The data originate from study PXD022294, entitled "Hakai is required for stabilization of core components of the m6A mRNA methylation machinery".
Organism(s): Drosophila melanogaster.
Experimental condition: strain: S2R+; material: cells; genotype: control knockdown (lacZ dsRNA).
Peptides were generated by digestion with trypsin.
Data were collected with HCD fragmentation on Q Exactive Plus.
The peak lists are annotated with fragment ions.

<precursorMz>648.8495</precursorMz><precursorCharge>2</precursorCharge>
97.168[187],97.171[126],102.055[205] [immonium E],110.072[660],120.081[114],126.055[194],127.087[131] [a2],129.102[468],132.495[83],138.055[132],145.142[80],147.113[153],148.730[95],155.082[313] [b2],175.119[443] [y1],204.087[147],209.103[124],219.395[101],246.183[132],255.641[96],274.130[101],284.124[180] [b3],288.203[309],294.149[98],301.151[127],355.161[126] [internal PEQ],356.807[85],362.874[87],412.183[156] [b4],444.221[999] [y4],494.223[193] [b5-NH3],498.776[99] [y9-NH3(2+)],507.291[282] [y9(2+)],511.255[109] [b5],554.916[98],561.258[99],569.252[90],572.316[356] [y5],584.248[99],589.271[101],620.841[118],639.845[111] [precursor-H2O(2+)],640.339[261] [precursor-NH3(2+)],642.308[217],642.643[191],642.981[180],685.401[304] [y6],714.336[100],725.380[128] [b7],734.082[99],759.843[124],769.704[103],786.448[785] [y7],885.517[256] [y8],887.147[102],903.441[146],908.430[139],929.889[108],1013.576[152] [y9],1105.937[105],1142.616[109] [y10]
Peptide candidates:
* GPEQVTLKPGDR (prob. 99%)
Molecular formula: C55H93N17O19
Mass error: +0.8 ppm
Share of listed intensity explained: 49%
Protein: Disco-interacting protein 2 (DIP2, Q9W0S9)
Protein positions: 503-514
Order taken from the database: G1-P2, P9-D11